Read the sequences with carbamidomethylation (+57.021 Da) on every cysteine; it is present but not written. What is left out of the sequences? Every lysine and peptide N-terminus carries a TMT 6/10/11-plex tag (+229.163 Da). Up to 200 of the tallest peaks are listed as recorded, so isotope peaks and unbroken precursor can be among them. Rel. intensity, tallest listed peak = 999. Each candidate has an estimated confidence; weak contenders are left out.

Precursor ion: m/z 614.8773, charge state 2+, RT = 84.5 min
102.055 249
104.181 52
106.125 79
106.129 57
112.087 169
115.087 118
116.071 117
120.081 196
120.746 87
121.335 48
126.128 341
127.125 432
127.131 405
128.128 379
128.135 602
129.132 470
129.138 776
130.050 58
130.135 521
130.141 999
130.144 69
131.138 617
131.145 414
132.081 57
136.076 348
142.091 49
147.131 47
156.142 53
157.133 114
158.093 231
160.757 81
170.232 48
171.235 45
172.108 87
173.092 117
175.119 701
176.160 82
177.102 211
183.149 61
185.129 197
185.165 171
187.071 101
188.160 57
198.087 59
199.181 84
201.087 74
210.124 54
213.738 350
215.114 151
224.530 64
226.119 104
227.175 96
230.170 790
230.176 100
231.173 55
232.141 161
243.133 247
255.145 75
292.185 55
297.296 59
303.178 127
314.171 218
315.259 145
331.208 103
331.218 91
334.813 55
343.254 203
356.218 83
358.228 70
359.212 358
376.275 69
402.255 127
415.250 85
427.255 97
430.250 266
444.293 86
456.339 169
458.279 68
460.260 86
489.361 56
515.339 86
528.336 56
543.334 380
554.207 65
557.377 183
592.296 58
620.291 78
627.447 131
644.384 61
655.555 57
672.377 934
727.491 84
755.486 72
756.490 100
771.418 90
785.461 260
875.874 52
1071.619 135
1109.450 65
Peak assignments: {"102.055": "E immonium", "112.087": "R-NH3 immonium", "126.128": "reporter", "127.125": "reporter", "127.131": "reporter", "128.128": "reporter", "128.135": "reporter", "129.132": "reporter", "129.138": "reporter", "130.135": "reporter", "130.141": "reporter", "130.144": "reporter", "131.138": "reporter", "131.145": "reporter", "158.093": "y1-NH3", "175.119": "y1", "215.114": "y2-NH3", "230.170": "tag ion", "231.173": "tag ion iso1", "232.141": "y2", "314.171": "internal-ALE", "331.208": "y3", "331.218": "a1", "356.218": "internal-LEI", "359.212": "b1", "402.255": "a2", "427.255": "internal-ALEI", "430.250": "b2", "444.293": "y4", "515.339": "a3", "543.334": "b3", "557.377": "y5", "644.384": "a4", "672.377": "b4", "785.461": "b5"}
Match: EALEILVGR
Probability correct: 99%
Intensity explained: 65%
Backbone bonds with an ion: 8 of 8
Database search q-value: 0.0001
From protein: ubiquitinyl hydrolase 1 (Usp10, Q9W0L7)
Location: 1335-1343
Organism: Drosophila melanogaster
Order not shown by the fragments: none

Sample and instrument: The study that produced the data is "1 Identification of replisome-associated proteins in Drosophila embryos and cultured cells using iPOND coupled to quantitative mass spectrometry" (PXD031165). Sample from Drosophila melanogaster. Conditions of this sample: material: whole embryos; time: 3-5 h after egg laying (post-MZT); extract: iPOND streptavidin pull-down of EdU-labelled nascent chromatin; multiplexed conditions: EdU pulse and thymidine chase replicates. Proteolysis: trypsin. Fragmentation by HCD.